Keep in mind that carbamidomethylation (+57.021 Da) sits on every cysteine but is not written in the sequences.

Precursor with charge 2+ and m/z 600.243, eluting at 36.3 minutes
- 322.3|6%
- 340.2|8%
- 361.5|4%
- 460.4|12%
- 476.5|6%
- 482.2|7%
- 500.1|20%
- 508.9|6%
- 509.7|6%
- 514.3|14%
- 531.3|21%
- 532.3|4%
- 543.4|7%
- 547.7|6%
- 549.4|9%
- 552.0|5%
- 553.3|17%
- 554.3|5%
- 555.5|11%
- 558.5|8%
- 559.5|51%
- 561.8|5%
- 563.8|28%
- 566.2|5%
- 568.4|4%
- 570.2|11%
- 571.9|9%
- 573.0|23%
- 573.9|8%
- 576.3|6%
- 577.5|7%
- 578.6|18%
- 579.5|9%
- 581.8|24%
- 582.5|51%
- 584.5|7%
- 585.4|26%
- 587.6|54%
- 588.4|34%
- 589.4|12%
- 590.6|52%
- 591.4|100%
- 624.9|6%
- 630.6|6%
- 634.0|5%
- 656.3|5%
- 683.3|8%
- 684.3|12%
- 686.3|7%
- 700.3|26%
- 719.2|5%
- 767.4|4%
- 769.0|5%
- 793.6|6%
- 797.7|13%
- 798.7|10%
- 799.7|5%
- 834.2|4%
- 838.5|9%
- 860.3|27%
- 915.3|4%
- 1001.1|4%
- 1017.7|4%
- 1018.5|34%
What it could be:
#1 LNGNDWCGTY (firm, 99%)
Modifications: only the fixed ones
Formula: C51H70N14O18S
Monoisotopic mass: 1198.4713 Da
Bonds covered: 5 of 9
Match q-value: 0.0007
Observed mass: 1198.471 Da
Ions assigned: 591.4 -> precursor-H2O++, 1018.5 -> b9, 860.3 -> b7, 700.3 -> b6, 500.1 -> y4, 514.3 -> b5, 340.2 -> y3, 683.3 -> b6-NH3, 482.2 -> y4-H2O, 686.3 -> y5, 915.3 -> y7

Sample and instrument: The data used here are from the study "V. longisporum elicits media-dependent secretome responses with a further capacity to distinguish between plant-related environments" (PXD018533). This one is from Verticillium longisporum. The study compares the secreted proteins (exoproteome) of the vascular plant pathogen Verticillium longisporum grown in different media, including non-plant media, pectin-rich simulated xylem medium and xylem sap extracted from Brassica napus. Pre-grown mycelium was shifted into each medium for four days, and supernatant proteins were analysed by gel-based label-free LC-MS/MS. Sample conditions: strain: Vl43; material: culture supernatant (exoproteome); medium: simulated xylem medium; time: 4 days in test medium after 4 days pre-culture. Proteins were proteolysed with trypsin. The spectra come from LTQ Orbitrap Velos, and fragmentation was by CID. MS2 resolution: low (0.5 m/z tolerance).